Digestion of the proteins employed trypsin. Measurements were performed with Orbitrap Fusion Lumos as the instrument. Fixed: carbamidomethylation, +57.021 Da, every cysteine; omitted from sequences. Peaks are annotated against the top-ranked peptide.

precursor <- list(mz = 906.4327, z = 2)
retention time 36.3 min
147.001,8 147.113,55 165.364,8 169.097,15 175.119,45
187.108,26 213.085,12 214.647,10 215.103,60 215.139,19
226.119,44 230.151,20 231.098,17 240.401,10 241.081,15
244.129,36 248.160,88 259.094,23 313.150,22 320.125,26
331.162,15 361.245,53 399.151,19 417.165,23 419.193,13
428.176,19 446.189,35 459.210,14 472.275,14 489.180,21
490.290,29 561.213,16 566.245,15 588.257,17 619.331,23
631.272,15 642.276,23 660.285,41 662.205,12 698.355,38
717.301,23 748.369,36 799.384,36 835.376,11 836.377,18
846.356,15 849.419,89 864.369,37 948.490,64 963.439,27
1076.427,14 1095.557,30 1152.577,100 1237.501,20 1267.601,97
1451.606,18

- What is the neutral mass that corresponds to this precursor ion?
  1810.851 Da. Working: subtract the proton mass 1.00728 from the m/z, then multiply by 2.

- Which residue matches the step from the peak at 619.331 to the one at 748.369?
  The gap amounts to 129.038; the matching residue is glutamate (E) at residue mass 129.043.

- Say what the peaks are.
  147.113 [y1], 248.160 [y2], 361.245 [y3], 490.290 [y4], 619.331 [y5], 748.369 [y6], 849.419 [y7], 948.490 [y8], 1095.557 [y9], 1152.577 [y10], 1267.601 [y11], 698.355 [y12 2+], 799.384 [y14 2+], 215.103 [b2], 417.165 [b4], 660.285 [b6], 717.301 [b7], 864.369 [b8], 963.439 [b9], 1451.606 [b13], 230.151 [y2-H2O], 472.275 [y4-H2O], 399.151 [b4-H2O], 642.276 [b6-H2O], 846.356 [b8-H2O], 588.257 [b11-H2O 2+], 187.108 [a2], 836.377 [a8], 213.085 [internal-TE-H2O], 215.139 [internal-LT], 231.098 [internal-TE], 241.081 [internal-EE-H2O], 244.129 [internal-DK], 259.094 [internal-EE], 313.150 [internal-SDK-H2O], 320.125 [internal-DGF], 331.162 [internal-SDK], 419.193 [internal-DGFV], 446.189 [internal-DSDK], 459.210 [internal-VTEE], 489.180 [internal-TEEE]

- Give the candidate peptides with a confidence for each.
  {"VDSDKDGFVTEEELTK": 0.99}

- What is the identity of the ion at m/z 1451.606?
  m/z 1451.606 is assigned as b13, that is, the first 13 residues (VDSDKDGFVTEEE), charge 1+.

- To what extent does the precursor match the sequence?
  Taking 906.4309 as the calculated m/z, the error equals +2.0 ppm.

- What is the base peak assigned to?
  The peak at m/z 1152.577 is assigned to y10, which represents the last 10 residues (GFVTEEELTK), charge 1+.

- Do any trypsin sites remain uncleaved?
  Missed cleavage count: 1; located after K5.